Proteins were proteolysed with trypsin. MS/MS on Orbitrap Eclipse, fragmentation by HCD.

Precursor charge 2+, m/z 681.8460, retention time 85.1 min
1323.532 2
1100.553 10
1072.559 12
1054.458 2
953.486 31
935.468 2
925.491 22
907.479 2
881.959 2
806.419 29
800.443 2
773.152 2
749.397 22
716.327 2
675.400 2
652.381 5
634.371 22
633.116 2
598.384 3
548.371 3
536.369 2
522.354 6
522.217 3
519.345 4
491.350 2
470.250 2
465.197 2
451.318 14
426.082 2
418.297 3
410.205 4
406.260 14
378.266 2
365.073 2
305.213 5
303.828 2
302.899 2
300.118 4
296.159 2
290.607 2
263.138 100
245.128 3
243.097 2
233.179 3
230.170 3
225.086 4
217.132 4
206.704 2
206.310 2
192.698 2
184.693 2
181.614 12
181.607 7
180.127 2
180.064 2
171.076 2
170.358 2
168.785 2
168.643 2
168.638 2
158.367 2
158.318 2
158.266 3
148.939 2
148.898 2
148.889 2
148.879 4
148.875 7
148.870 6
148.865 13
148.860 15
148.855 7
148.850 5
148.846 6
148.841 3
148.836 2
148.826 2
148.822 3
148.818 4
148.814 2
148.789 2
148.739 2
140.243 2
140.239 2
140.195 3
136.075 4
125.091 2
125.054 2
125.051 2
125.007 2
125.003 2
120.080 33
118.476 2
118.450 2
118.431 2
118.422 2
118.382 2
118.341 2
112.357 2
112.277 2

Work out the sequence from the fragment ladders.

A neutral mass of 1361.677 Da follows from the precursor at m/z 681.8460 with charge 2+.

The b ladder begins at 1.007 (a proton) and is read from the N-terminus:
b1 406.260: +405.253 = T with the terminal +304.21
b2 519.345: +113.085 = L/I
b3 634.371: +115.026 = D
b4 749.397: +115.026 = D
b5 806.419: +57.022 = G
b6 953.486: +147.067 = F
b7 1100.553: +147.067 = F
Delta (MH+ - H2O - last b): 244.12 = tentatively F + P, or L/I + M, order unknown

Result: [TMTpro]-TLDDGFF{244.12}, incomplete where a mass is shown. L = Leu or Ile.

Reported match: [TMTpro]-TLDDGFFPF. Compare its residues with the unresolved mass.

244.12 Da is PF, whose residues add up to 244.121.
Peptide mass: 1361.683 Da (calculated).

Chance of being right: 99%
Ions assigned:
120.08 immonium F
245.13 y2-H2O
263.14 y2
305.21 cleaved tag
378.27 a1
406.26 b1
410.21 y3
491.35 a2
519.35 b2
634.37 b3
749.40 b4
806.42 b5
925.49 a6
935.47 b6-H2O
953.49 b6
1072.56 a7
1100.55 b7